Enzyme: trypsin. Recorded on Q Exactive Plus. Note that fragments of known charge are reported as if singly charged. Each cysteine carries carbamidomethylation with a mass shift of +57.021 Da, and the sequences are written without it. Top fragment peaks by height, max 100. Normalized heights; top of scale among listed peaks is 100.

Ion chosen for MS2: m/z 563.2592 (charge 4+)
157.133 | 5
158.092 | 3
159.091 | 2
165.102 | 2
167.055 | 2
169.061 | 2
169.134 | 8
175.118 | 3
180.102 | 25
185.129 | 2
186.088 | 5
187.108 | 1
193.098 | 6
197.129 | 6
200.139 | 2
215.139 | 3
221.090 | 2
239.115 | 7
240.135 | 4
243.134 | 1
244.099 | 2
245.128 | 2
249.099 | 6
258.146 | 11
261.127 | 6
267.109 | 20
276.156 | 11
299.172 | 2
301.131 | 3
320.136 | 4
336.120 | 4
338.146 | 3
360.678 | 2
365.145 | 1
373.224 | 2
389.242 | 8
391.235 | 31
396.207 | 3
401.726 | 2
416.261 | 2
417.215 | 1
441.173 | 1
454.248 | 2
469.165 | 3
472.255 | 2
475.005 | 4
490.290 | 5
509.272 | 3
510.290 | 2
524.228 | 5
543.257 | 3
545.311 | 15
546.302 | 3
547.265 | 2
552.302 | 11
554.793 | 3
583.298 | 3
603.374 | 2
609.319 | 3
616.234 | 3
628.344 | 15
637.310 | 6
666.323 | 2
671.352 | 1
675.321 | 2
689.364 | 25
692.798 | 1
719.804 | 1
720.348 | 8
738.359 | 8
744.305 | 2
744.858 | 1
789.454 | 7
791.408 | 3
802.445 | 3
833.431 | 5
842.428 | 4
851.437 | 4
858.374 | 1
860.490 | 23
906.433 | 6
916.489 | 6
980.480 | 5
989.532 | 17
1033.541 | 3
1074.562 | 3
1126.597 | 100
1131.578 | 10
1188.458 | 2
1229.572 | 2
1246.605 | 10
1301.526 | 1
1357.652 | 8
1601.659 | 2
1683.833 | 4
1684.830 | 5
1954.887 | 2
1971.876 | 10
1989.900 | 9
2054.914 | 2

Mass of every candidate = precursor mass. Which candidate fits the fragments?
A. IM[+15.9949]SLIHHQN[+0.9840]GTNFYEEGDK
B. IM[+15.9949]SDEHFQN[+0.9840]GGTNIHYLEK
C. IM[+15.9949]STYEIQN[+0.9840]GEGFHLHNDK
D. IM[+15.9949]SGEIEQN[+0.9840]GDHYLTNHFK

Final answer: B, IM[+15.9949]SDEHFQN[+0.9840]GGTNIHYLEK.

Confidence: almost certain
Annotated peaks:
ion	m/z
y5	689.36
y2-H2O	258.15
y2	276.16
y4	552.30
y17-H2O	1971.88
y11	1246.61
y10	1131.58
y17	1989.90
y3	389.24
y12-NH3	1357.65
b2-CH4SO	197.13
y7	916.49
b2	261.13
internal SDEH	469.17
y6	802.45
y9	1074.56
internal HYLE	543.26
y8²⁺	509.27
y6²⁺	401.73
y11-NH3	1229.57
b6²⁺	365.15
y5-H2O	671.35